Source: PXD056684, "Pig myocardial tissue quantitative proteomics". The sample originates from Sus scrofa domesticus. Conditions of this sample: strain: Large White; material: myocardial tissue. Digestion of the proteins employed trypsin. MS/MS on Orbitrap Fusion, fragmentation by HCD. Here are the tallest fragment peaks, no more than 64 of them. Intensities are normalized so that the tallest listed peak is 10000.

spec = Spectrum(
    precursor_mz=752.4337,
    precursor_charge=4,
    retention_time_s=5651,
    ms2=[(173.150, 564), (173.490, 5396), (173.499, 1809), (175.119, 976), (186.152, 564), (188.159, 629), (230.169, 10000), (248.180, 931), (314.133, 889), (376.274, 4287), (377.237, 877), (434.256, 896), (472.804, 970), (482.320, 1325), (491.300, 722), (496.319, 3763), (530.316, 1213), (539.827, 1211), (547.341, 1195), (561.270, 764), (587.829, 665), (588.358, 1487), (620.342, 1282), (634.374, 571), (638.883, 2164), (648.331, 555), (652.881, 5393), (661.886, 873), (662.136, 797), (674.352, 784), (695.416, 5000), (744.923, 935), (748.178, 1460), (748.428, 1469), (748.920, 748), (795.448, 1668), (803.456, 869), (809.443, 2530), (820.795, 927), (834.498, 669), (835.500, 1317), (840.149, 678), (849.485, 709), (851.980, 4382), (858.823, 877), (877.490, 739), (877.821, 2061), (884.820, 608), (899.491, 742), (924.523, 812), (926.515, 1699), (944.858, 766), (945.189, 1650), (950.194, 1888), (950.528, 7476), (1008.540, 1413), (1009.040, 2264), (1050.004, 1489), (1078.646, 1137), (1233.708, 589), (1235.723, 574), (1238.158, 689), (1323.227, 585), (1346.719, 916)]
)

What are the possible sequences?
[+229.1629]-FGLSK[+229.1629]PSEPSEPTITK[+229.1629]EDK[+229.1629]
Estimated probability: 99%

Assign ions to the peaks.
230.169 -> intact tag | 314.133 -> PSE internal | 376.274 -> y1 | 377.237 -> b1 | 434.256 -> b2 | 491.300 -> y2 | 496.319 -> b5++ | 539.827 -> y5++ | 547.341 -> b3 | 588.358 -> b7++ | 620.342 -> y3 | 634.374 -> b4 | 652.881 -> b8++ | 695.416 -> y8++ | 744.923 -> b10++ | 748.178 -> prec-NH3++++ | 748.428 -> prec-NH3++++ isotope | 803.456 -> y10++ | 809.443 -> b11++ | 820.795 -> y16+++ | 851.980 -> y11++ | 877.490 -> y18+++ | 877.821 -> b18+++ | 899.491 -> b13-H2O++ | 1008.540 -> y14++ | 1009.040 -> y14++ isotope | 1078.646 -> y5

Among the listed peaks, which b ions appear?
b1, b2, b3, b4, b5, b7, b8, b10, b11 and b18.

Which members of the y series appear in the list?
y1, y2, y3, y5, y8, y10, y11, y14, y16 and y18.